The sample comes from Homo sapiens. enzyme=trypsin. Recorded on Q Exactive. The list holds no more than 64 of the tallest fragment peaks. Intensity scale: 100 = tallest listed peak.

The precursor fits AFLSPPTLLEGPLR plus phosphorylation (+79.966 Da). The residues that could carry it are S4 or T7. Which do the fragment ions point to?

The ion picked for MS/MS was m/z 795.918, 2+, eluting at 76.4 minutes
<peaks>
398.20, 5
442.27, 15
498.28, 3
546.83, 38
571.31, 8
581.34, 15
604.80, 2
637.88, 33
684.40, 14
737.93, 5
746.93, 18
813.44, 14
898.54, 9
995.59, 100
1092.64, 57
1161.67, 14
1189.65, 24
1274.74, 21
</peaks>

site: S4 | peptide: AFLS(+79.97)PPTLLEGPLR. y10 2+ at 546.83, y9 at 995.59 and y10 at 1092.64 will fit S4 but will not fit T7.

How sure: high, 99%
Peak assignments: 571.31 -> y5; 684.40 -> y6; 898.54 -> y8; 995.59 -> y9; 1092.64 -> y10; 546.83 -> y10 2+; 1161.67 -> y11-H3PO4; 581.34 -> y11-H3PO4 2+; 1274.74 -> y12-H3PO4; 637.88 -> y12-H3PO4 2+; 746.93 -> p-H3PO4 2+